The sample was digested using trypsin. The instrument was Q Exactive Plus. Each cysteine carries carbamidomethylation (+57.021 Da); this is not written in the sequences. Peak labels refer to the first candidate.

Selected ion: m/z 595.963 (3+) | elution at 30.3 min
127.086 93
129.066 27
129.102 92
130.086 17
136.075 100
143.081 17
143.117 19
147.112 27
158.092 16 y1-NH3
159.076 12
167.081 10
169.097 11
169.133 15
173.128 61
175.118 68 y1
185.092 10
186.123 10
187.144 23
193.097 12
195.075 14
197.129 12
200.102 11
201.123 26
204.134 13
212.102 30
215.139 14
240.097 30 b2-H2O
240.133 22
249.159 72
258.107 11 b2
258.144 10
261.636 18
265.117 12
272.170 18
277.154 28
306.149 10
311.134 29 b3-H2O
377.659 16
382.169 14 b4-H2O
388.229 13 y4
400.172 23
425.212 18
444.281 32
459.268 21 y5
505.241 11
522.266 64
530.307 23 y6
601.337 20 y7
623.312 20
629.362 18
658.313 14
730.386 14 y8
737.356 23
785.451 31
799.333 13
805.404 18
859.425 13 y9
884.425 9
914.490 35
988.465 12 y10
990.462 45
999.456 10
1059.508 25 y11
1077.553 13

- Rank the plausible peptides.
  EQAAAQKAEEEAAAAAAR [0.99]

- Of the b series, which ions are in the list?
  b2.

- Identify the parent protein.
  HMG box domain-containing protein (PTTT1_LOCUS46996, A0A8J9X7N9), residues 143 to 160.

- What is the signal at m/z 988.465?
  m/z 988.465 is y10: the last 10 residues (EEEAAAAAAR), charge 1+.